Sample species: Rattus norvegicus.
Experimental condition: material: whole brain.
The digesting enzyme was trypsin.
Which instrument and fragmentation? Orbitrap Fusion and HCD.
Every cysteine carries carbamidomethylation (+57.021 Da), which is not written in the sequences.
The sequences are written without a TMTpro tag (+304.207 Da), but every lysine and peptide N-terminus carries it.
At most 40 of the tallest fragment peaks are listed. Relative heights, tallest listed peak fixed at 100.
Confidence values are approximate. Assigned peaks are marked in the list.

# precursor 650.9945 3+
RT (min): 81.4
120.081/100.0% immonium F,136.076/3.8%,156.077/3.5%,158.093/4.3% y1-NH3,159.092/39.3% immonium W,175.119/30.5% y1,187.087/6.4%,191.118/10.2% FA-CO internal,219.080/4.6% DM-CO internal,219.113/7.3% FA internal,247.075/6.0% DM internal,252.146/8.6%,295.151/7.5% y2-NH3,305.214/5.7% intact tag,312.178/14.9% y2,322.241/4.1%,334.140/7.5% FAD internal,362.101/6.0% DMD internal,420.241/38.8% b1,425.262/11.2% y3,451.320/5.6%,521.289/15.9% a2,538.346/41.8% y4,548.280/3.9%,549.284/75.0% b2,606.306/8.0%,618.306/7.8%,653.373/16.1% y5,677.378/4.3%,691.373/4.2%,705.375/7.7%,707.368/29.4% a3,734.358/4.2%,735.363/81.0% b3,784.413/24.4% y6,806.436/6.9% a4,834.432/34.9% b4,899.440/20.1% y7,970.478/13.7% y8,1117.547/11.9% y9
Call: DEWVFADMDLLHR
Conf.: firm, 99%
Next best: none close
Modified residues: only the fixed ones | Formula: C82[13C]7H132N20[15N]2O25S | Theoretical neutral mass: 1949.9630 Da | Mass error: -0.7 ppm | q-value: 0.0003 | Observed mass: 1949.962 Da | Stretches of unproven order: none